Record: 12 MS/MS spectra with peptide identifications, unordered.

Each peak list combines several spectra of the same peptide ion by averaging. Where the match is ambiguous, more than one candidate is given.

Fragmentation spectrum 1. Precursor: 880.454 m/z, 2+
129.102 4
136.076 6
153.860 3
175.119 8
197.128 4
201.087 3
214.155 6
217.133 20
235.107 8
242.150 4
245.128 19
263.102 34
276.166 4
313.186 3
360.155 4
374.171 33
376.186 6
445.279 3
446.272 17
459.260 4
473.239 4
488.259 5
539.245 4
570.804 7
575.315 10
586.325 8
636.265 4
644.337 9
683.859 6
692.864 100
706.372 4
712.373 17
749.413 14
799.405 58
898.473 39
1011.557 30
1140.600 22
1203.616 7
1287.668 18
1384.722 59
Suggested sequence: FDIPFELVSHEGLTR
Assignment confidence: firm
Alternatives: -
Formula: C81H122N20O24 | Residues the ladder does not order: F1-D2, G12-L13
Annotation: {"175.12": "y1", "217.13": "internal PF-CO", "235.11": "a2", "245.13": "internal PF", "263.10": "b2", "276.17": "y2", "374.17": "internal PFE", "376.19": "b3", "446.27": "y4", "473.24": "b4", "570.80": "y10 2+", "575.32": "y5", "586.33": "internal PFELV", "644.34": "y11 2+", "683.86": "y12-H2O 2+", "692.86": "y12 2+", "712.37": "y6", "749.41": "y13 2+", "799.41": "y7", "898.47": "y8", "1011.56": "y9", "1140.60": "y10", "1287.67": "y11", "1384.72": "y12"}

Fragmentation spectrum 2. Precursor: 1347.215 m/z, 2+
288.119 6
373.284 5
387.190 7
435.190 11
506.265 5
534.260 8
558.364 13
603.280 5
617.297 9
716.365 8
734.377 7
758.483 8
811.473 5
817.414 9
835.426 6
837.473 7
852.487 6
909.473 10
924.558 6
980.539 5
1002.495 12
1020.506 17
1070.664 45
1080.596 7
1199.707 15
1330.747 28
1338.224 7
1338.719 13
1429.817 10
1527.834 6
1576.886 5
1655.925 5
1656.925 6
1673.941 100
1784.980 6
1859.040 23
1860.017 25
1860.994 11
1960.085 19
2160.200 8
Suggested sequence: FTGEVSLTGQPFVMEPSKTVGQLLK
Assignment confidence: firm
Alternatives: -
Formula: C122H197N29O37S | Residues the ladder does not order: F1-E4, S6-L7, G9-Q10, P16-K18, T19-V20, G21-Q22, L23-K25
Annotation: {"288.12": "internal TGE", "373.28": "y3", "387.19": "internal TGEV", "435.19": "b4", "506.27": "a5", "534.26": "b5", "558.36": "y5", "603.28": "b6-H2O", "716.37": "b7-H2O", "734.38": "b7", "758.48": "y7", "817.41": "b8-H2O", "835.43": "b8", "837.47": "y15 2+", "980.54": "y18 2+", "1002.50": "b10-H2O", "1020.51": "b10", "1070.66": "y10", "1080.60": "y20 2+", "1199.71": "y11", "1330.75": "y12", "1338.22": "p-H2O 2+", "1338.72": "p-NH3 2+", "1429.82": "y13", "1576.89": "y14", "1655.93": "y15-H2O", "1656.93": "y15-NH3", "1673.94": "y15", "1784.98": "y16-NH3", "1960.09": "y18", "2160.20": "y20"}

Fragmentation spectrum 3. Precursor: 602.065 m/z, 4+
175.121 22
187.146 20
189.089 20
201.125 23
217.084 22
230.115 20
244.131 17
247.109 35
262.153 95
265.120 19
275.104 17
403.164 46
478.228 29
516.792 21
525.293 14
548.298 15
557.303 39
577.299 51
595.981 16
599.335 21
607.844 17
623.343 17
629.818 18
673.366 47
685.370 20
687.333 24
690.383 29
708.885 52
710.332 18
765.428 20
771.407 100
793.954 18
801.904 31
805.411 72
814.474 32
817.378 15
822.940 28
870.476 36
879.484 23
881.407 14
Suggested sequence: EYQVQLDIAMQSGKPKEIAEK
Assignment confidence: good
Alternatives: -
Formula: C105H173N27O35S | Residues the ladder does not order: E1-Q5, Q11-K14, P15-K21
Annotation: {"265.12": "a2", "275.10": "b2-H2O", "403.16": "b3-H2O", "599.34": "y11-NH3 2+", "607.84": "y11 2+", "673.37": "y12 2+", "708.89": "y13 2+", "765.43": "y14 2+", "814.47": "y7", "822.94": "y15 2+", "870.48": "y16-H2O 2+", "879.48": "y16 2+"}

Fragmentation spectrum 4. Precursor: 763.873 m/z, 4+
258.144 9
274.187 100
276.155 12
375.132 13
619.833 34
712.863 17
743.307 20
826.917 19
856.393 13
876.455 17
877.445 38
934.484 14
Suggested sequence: FAHSN[Deamidated]GQLNDTLTEVADGTLRDLGHDVR
Assignment confidence: good
Alternatives: -
Formula: C128H202N40O47 | Residues the ladder does not order: F1-Q7, N9-L12, E14-V15, A16-D17, G18-D26, V27-R28
Annotation: {"274.19": "y2", "619.83": "y11 2+", "712.86": "y13 2+", "743.31": "b7", "826.92": "y15 2+", "856.39": "b8", "877.45": "y16 2+"}

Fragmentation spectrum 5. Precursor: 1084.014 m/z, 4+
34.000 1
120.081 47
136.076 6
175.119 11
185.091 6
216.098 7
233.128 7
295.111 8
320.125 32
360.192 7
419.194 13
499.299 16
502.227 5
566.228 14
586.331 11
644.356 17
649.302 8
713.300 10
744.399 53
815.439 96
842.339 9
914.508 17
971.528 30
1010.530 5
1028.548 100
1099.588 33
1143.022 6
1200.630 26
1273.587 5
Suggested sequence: GDFVM[Oxidation]FEGAQGTLLDIDHGTYPYVTSSNTTAGGVATGSGLGPR
Assignment confidence: good
Alternatives: -
Formula: C188H286N50O66S | Residues the ladder does not order: G1-F3, G8-T29, T36-G37, G39-P42
Annotation: {"120.08": "Imm-F", "136.08": "Imm-Y", "175.12": "y1", "216.10": "internal NT", "295.11": "internal M[Oxidation]F", "320.13": "b3", "360.19": "internal PYV", "419.19": "b4", "499.30": "y5", "502.23": "b5-CH4SO", "566.23": "b5", "586.33": "y6", "649.30": "b6-CH4SO", "713.30": "b6", "744.40": "y8", "815.44": "y9", "842.34": "b7", "914.51": "y10", "971.53": "y11", "1010.53": "y12-H2O", "1028.55": "y12", "1099.59": "y13", "1200.63": "y14"}

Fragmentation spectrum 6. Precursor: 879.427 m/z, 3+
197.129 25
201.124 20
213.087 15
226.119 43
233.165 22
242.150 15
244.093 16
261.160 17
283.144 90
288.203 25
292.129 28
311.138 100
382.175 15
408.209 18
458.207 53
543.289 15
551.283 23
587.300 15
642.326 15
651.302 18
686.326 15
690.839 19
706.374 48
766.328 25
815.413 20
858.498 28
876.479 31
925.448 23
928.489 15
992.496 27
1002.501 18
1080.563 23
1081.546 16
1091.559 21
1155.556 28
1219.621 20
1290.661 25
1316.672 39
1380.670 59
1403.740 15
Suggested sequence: FYFIAPDALAM[Oxidation]PQYILDM[Oxidation]LDEK
Assignment confidence: good
Alternatives: -
Formula: C123H182N24O36S2 | Residues the ladder does not order: F1-Y2, I4-A5, P6-A8, L9-M11, P12-Q13, M18-K22
Annotation: {"213.09": "internal PD", "226.12": "internal PQ", "233.17": "internal FI-CO", "261.16": "internal FI", "283.14": "a2", "292.13": "internal QY", "311.14": "b2", "458.21": "b3", "587.30": "y5-CH4SO", "642.33": "b5", "651.30": "y5", "690.84": "y11 2+", "766.33": "y6", "815.41": "y7-CH4SO", "925.45": "b8", "928.49": "y8-CH4SO", "992.50": "y8", "1091.56": "b10-H2O", "1155.56": "y9", "1219.62": "y10-CH4SO", "1316.67": "y11-CH4SO", "1380.67": "y11"}

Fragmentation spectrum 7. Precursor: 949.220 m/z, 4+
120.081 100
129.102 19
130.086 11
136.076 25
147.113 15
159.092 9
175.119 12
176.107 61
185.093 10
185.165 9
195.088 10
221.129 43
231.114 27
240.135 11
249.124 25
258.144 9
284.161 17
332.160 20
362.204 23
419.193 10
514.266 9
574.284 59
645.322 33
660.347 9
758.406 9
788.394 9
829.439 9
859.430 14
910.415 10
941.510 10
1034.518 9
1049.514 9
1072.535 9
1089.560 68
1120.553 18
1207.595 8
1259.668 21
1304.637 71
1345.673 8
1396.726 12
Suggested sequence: FTTSLVYLSDHGESLGEN[Deamidated]GIYLHGLPYAIAPDSQK
Assignment confidence: good
Alternatives: -
Formula: C172H257N41O56 | Residues the ladder does not order: F1-T2, T3-L15, G16-L22, G24-L25, P26-Y27, P31-D32, S33-Q34
Annotation: {"120.08": "Imm-F", "129.10": "y1-H2O", "130.09": "y1-NH3", "136.08": "Imm-Y", "147.11": "y1", "195.09": "internal HG", "221.13": "a2", "231.11": "b2-H2O", "249.12": "b2", "258.14": "y2-NH3", "332.16": "b3-H2O", "362.20": "y3", "419.19": "b4-H2O", "574.28": "y5", "645.32": "y6", "758.41": "y7", "829.44": "y8", "1072.54": "y20 2+", "1089.56": "y10", "1259.67": "y12", "1396.73": "y13"}

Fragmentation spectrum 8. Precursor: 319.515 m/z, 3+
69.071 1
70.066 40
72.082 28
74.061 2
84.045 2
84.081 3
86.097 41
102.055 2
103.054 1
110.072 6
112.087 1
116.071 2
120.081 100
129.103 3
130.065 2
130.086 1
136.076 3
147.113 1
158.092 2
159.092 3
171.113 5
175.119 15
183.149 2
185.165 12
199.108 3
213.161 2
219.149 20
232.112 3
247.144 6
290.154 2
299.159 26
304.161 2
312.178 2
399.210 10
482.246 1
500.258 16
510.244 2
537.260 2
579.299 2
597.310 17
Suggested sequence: FVIPTSHR
Assignment confidence: firm
Alternatives: -
Formula: C44H69N13O11 | Residues the ladder does not order: F1-V2
Annotation: {"70.07": "Imm-P", "72.08": "Imm-V", "74.06": "Imm-T", "86.10": "Imm-L/I", "110.07": "Imm-H", "112.09": "Imm-R-NH3", "120.08": "Imm-F", "158.09": "y1-NH3", "171.11": "internal PT-CO", "175.12": "y1", "185.17": "internal VI-CO", "199.11": "internal PT", "213.16": "internal VI", "219.15": "a2", "247.14": "b2", "290.15": "y5-H2O 2+", "299.16": "y5 2+", "312.18": "y2", "399.21": "y3", "482.25": "y4-H2O", "500.26": "y4", "579.30": "y5-H2O", "597.31": "y5"}

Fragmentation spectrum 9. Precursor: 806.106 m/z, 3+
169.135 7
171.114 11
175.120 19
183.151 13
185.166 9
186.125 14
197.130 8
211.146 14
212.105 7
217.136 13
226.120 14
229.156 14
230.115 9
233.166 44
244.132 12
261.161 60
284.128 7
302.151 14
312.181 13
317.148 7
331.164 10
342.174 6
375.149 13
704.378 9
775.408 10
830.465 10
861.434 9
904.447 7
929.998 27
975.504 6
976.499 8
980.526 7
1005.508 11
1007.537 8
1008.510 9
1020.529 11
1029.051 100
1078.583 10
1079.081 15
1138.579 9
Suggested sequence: FLVPTPFRPATAITEAWETLR
Assignment confidence: good
Alternatives: -
Formula: C114H174N28O30 | Residues the ladder does not order: F1-L2, P6-I13, T14-E15, W17-L20
Annotation: {"169.14": "internal VP-CO", "175.12": "y1", "186.13": "y3-H2O 2+", "197.13": "internal VP", "226.12": "internal ATA-H2O", "233.17": "a2", "244.13": "internal ATA", "261.16": "b2", "704.38": "y5", "775.41": "y6", "930.00": "y16 2+", "980.53": "y17 2+", "1005.51": "y8", "1020.53": "y18-NH3 2+", "1029.05": "y18 2+", "1078.58": "y19 2+", "1079.08": "y19 2+ isotope"}

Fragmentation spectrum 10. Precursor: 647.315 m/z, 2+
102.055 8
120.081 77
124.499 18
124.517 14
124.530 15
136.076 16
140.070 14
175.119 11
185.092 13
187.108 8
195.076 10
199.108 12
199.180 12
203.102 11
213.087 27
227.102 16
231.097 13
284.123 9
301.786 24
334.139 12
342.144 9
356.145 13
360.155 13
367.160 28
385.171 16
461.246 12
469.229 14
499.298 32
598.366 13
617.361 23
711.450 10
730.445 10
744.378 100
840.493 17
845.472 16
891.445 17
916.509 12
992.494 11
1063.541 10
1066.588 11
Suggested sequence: ETATFPWAASGR
Assignment confidence: firm
Alternatives: -
Formula: C58H84N16O18 | Residues the ladder does not order: E1-T2, P6-W7, A8-G11
Annotation: {"102.06": "a1", "120.08": "Imm-F", "175.12": "y1", "203.10": "a2", "213.09": "b2-H2O", "231.10": "b2", "284.12": "b3-H2O", "385.17": "b4-H2O", "461.25": "y5", "744.38": "y7", "891.45": "y8", "992.49": "y9", "1063.54": "y10"}

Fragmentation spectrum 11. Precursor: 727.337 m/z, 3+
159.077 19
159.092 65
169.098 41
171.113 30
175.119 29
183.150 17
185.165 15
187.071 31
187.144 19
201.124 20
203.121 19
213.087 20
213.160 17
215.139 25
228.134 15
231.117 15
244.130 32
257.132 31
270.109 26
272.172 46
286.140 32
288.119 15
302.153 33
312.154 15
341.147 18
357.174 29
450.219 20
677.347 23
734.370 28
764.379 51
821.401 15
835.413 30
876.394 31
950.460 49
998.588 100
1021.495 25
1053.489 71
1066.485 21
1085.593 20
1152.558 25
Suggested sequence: GETAMTIN[Deamidated]GPWAWSNIDTSK
Assignment confidence: good
Alternatives: -
Formula: C95H142N24O33S | Residues the ladder does not order: G1-E2, A4-W11, N15-I16, D17-K20
Annotation: {"159.08": "a2", "187.07": "b2", "270.11": "b3-H2O", "286.14": "internal IN[Deamidated]G", "288.12": "b3", "341.15": "b4-H2O", "450.22": "y4", "677.35": "y6", "764.38": "y7", "950.46": "y8", "1021.50": "y9"}

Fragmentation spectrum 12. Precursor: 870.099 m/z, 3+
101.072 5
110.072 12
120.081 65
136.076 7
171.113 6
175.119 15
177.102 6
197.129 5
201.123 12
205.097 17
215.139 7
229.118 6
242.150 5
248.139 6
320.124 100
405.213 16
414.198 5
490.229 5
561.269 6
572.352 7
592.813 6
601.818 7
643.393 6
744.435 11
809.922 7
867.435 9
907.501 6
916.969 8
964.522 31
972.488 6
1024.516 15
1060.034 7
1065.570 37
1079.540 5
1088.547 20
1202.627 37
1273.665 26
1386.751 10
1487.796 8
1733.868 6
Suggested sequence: FGDLGASQVDMTLAHTGYTAGQVLR
Assignment confidence: firm
Alternatives: -
Formula: C113H178N32O37S | Residues the ladder does not order: F1-G2, S7-Q8, G21-L24
Annotation: {"101.07": "Imm-Q", "110.07": "Imm-H", "120.08": "Imm-F", "136.08": "Imm-Y", "171.11": "internal LG", "175.12": "y1", "177.10": "a2", "197.13": "internal TL-H2O", "201.12": "internal DL-CO", "205.10": "b2", "215.14": "internal TL", "229.12": "internal DL", "242.15": "internal LGA", "320.12": "b3", "490.23": "b5", "561.27": "b6", "572.35": "y5", "592.81": "y11-H2O 2+", "601.82": "y11 2+", "643.39": "y6", "744.44": "y7", "809.92": "y15 2+", "867.44": "y16 2+", "907.50": "y8", "916.97": "y17 2+", "964.52": "y9", "972.49": "y18-NH3 2+", "1024.52": "y19 2+", "1060.03": "y20 2+", "1065.57": "y10", "1079.54": "y21-H2O 2+", "1088.55": "y21 2+", "1202.63": "y11", "1273.67": "y12", "1386.75": "y13", "1487.80": "y14", "1733.87": "y16"}

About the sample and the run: Taxon: Escherichia coli. Fragmented by HCD.